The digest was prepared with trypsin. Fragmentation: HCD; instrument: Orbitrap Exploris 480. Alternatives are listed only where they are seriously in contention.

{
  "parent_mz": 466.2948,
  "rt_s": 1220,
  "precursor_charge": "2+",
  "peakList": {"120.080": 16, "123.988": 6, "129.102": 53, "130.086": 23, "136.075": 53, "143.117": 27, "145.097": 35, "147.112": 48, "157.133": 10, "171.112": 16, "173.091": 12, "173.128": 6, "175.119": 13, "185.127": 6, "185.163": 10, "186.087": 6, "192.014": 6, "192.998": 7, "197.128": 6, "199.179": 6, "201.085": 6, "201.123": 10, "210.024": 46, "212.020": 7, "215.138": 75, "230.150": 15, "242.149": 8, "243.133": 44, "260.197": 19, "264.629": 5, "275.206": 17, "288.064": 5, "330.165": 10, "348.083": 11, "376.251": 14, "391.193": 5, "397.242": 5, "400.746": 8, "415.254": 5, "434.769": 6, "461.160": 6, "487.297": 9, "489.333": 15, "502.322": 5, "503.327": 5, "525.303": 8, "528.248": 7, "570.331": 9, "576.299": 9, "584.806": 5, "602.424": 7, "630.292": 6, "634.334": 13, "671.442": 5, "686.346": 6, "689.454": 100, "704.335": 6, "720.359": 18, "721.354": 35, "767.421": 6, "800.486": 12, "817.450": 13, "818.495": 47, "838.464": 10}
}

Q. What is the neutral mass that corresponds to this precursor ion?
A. 930.575 Da, obtained as 2 × (m/z − 1.00728).

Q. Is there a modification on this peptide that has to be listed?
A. No modifications to list.

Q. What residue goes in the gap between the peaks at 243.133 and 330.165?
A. Spacing 87.032 -> serine (S), residue mass 87.032.

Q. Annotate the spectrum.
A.
129.102 → y1-H2O
130.086 → y1-NH3
147.112 → y1
173.128 → internal-SL-CO
201.123 → internal-SL
215.138 → a2
230.150 → internal-TK
243.133 → b2
275.206 → y2
330.165 → b3
376.251 → y3
400.746 → y7-H2O++
415.254 → internal-SLLT
489.333 → y4
602.424 → y5
671.442 → y6-H2O
689.454 → y6
800.486 → y7-H2O
818.495 → y7

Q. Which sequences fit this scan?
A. LESLLTKK - 90% or LESLITKK - 10%
Leucine and isoleucine cannot be told apart here.